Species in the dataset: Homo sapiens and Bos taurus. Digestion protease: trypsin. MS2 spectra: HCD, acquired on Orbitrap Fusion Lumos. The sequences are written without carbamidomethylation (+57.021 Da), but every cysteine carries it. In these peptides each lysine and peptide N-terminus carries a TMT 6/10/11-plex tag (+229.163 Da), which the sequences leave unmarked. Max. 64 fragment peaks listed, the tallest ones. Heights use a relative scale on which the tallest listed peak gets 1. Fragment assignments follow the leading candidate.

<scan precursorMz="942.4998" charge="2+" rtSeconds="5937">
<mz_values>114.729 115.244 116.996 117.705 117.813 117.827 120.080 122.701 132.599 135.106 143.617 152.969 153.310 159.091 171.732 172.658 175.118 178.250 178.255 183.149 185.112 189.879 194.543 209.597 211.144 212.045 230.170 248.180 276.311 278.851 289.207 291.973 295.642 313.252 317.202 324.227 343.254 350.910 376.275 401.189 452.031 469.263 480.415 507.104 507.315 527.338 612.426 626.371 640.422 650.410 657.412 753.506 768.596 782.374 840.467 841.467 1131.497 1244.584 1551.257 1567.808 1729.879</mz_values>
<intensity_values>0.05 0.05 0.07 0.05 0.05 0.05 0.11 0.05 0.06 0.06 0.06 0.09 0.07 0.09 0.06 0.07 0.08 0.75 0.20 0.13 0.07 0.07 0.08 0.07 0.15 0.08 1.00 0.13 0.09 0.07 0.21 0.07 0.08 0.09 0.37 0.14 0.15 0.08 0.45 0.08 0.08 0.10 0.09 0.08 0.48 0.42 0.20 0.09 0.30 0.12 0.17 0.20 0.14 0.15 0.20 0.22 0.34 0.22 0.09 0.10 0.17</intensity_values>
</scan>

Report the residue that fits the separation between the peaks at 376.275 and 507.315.
Observed 131.040, residue mass 131.040, matched to methionine (M).

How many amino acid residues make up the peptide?
12 residues.

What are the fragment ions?
376.275  y(1)+ +K
507.315  y(2)+ +M
782.374  y(4)+ +CD
1131.497  y(7)+ +FSD
1244.584  y(8)+ +I
1567.808  y(11)+ +PLI
317.202  b(1)+ +S
527.338  b(3)+ +PL
640.422  b(4)+ +I
753.506  b(5)+ +I
289.207  a(1)+
612.426  a(4)+
324.227  PLI internal
120.080  Imm-F
230.170  whole tag

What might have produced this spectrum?
SPLIIFSDCDMK, 99%

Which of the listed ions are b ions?
b1, b3, b4 and b5.